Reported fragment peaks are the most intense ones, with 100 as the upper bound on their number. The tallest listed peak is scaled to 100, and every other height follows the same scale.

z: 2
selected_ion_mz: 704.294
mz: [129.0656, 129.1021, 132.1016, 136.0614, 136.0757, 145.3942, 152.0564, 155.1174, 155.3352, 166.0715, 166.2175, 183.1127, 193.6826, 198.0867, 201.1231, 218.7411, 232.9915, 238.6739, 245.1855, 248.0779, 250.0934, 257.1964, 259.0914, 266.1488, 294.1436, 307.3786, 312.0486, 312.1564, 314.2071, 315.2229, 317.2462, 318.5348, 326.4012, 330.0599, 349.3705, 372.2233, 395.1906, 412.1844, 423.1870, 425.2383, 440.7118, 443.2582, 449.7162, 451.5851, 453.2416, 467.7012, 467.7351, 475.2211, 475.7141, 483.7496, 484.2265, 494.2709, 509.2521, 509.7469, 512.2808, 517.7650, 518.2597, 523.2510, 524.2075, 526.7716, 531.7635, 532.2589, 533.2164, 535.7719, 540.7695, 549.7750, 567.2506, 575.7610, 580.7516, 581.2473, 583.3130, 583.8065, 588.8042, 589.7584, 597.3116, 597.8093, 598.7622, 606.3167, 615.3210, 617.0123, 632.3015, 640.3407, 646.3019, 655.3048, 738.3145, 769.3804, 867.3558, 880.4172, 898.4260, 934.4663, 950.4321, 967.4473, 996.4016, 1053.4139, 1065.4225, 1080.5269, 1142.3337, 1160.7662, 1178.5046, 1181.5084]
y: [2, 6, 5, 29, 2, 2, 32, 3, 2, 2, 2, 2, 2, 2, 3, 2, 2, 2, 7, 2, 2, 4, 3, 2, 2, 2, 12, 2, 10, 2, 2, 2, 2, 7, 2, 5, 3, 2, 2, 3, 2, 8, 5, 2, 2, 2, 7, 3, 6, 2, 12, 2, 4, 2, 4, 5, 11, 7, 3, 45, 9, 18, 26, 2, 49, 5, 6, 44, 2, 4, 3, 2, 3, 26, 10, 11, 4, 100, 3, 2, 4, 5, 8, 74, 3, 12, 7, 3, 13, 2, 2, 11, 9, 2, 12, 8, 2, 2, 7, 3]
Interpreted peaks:
ion	m/z
y1	132.10
y2	245.19
b2	257.20
y3-H3PO4	314.21
b3	372.22
y3	412.18
b4	443.26
b8-H3PO4++	449.72
b5-H3PO4	512.28
b9-H3PO4++	533.22
b10-H3PO4++	589.76
b6-H3PO4	640.34
parent-H3PO4++	655.30
b6	738.31
b7-H3PO4	769.38
b7	867.36
b8-H3PO4	898.43
b8	996.40
y9-H3PO4	1053.41
b9-H3PO4	1065.42
b10-H3PO4	1178.50
y10-H3PO4	1181.51
Sequences that fit: {"KKDAS[Phospho]QEES[Phospho]LI": "secure"}
Mods: phosphorylation on S5 and phosphorylation on S9
Theoretical neutral mass: 1406.5732 Da
Explained intensity: 30%
Cleavages seen: 8 of 10
Precursor neutral mass: 1406.573 Da
Order taken from the database: S5-Q6

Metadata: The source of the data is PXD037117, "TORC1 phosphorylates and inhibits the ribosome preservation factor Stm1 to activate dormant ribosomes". Organisms in this study: Saccharomyces cerevisiae and Homo sapiens. The measurements were made on Orbitrap Fusion Lumos.